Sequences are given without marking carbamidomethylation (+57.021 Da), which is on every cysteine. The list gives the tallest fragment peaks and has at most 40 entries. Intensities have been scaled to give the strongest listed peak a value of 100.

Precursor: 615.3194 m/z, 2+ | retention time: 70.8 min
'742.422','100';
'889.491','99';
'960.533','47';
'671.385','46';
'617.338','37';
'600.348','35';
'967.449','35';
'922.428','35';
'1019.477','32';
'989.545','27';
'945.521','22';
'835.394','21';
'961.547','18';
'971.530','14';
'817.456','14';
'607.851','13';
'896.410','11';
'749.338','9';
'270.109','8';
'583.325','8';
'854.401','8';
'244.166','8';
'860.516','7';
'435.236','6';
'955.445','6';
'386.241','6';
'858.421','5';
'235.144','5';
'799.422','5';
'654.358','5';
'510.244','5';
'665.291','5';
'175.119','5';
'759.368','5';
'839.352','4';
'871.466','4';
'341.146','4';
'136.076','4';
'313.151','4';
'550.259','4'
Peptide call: DGPAFAAPNTLR
Confidence: 99%
Formula: C54H84N16O17; Mass error: +3.4 ppm; Matched intensity: 49%
What each peak is: y1 175.12; b3 270.11; a4 313.15; b4 341.15; y5-NH3 583.33; y5 600.35; y6-NH3 654.36; y6 671.39; y7 742.42; y8 889.49; y9 960.53

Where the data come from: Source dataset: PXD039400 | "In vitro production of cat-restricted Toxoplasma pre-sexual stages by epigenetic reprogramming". The study's record names Homo sapiens and Toxoplasma gondii RH. Conditions of this sample: strain: RH AP2XII-1 mAID / AP2XI-2 mAID; material: infected human foreskin fibroblast cells; genotype: AP2XII-1 and AP2XI-2 conditional double knockdown (auxin-inducible degron); treatment: indole-3-acetic acid (AP2 depletion); time: 48 h; medium: DMEM with 10% fetal bovine serum. The proteins were cleaved with trypsin. Note that the instrument was Q Exactive HF.